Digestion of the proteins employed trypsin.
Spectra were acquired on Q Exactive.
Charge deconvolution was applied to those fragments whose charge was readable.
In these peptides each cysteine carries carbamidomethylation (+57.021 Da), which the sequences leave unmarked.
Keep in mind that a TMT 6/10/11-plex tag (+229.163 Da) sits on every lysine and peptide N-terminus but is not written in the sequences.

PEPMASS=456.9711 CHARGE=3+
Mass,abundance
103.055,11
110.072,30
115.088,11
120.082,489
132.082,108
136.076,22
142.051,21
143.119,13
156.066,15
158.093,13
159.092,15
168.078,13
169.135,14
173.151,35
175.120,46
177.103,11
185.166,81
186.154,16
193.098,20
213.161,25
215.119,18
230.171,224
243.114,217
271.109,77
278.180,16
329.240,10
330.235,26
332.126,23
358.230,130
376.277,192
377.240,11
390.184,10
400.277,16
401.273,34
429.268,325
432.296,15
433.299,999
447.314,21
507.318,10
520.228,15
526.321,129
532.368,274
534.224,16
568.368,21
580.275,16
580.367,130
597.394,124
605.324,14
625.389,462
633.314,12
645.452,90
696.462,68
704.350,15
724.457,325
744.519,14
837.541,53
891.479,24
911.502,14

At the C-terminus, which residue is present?
The residue is lysine (K).

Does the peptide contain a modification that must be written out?
No modifications to list.

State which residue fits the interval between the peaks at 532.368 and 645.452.
That is a gap of 113.084, so it matches leucine or isoleucine (L/I) (residue mass 113.084).

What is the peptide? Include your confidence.
#1 QAPVVLVGK | confident, 99%

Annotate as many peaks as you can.
185.166 internal VL-28 | 213.161 internal VL | 230.171 cleaved tag | 330.235 a1 | 358.230 b1 | 376.277 y1 | 401.273 a2 | 429.268 b2 | 433.299 y2 | 526.321 b3 | 532.368 y3 | 597.394 a4 | 625.389 b4 | 645.452 y4 | 696.462 a5 | 724.457 b5 | 744.519 y5 | 837.541 b6

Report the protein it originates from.
Probable cytosol aminopeptidase (pepA, Q0K7F5), residues 276 to 284.